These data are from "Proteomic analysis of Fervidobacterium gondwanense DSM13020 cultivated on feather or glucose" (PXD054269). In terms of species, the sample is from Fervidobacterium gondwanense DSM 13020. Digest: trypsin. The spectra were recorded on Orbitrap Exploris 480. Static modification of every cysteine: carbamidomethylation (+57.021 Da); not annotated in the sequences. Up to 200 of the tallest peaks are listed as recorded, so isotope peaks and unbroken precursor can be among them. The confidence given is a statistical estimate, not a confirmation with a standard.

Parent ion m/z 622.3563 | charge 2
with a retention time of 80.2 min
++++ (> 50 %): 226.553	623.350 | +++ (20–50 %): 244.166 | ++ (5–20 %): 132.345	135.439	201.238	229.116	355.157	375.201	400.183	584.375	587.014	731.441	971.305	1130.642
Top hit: IDGNIFLNIPK, probability 0.99
Modifications: none | Calculated mass: 1242.6972 Da | Precursor error: +0.7 ppm | Matched intensity: 28% | Backbone bonds with an ion: 5 of 10 | Protein match: DUF5723 domain-containing protein (SAMN02745226_00395, A0A1M7S0X8) | Taxon: Fervidobacterium gondwanense | Observed mass: 1242.698 Da | Stretches of unproven order: I1-D2, G3-N4, L7-I9, P10-K11
Assignments: b2 229.12; y2 244.17; internal NIF 375.20; b4 400.18; y5 584.38; y6 731.44